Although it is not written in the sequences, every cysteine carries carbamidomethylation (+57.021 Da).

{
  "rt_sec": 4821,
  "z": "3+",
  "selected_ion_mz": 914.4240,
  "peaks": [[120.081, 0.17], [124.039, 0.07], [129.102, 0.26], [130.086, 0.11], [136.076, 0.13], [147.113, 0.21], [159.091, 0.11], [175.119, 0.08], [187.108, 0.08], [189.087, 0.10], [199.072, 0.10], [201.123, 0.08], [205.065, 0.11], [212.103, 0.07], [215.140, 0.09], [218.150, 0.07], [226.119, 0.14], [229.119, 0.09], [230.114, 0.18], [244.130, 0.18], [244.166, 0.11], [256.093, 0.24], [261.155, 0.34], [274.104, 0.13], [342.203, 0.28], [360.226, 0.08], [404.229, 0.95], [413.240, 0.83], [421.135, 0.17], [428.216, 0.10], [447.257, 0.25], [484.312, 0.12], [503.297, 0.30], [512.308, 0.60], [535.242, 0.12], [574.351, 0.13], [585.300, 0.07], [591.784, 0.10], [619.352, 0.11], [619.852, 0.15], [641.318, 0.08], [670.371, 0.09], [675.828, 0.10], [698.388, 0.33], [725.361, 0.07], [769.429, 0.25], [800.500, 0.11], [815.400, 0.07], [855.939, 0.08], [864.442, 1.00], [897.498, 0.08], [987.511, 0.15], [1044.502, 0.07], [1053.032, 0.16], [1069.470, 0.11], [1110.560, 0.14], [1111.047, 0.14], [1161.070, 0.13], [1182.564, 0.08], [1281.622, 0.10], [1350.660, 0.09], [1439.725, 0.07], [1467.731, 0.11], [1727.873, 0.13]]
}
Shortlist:
- DTGM[+15.9949]TDMFVPCGGRPESIDLVSVNK [0.90]
PTMs: oxidation on M4
Error: -0.2 ppm
Explained intensity: 41%
Cleavages seen: 9 of 24
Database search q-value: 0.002
Measured neutral mass: 2740.250 Da
Residues the ladder does not order: D1-G3, T5-D6, F8-V9, P10-V21
Fragment annotation: 864.442 y16^2+ | 261.155 y2 | 698.388 y13-H2O^2+ | 342.203 internal IDL | 129.102 y1-H2O | 447.257 y4 | 256.093 b3-H2O | 147.113 y1 | 244.130 y2-NH3 | 421.135 b4 | 120.081 imm. F | 1053.032 y19^2+ | 987.511 y18^2+ | 274.104 b3 | 1727.873 y16 | 1161.070 y21^2+ | 130.086 y1-NH3 | 199.072 b2-H2O | 189.087 a2 | 670.371 y12-NH3^2+ | 360.226 y3

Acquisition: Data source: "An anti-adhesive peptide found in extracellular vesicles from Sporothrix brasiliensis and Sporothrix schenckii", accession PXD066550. The sample analysed here came from Sporothrix sp. Proteins were cut into peptides with trypsin. Mass spectrometer: Orbitrap Exploris 480. Fragmentation method: HCD.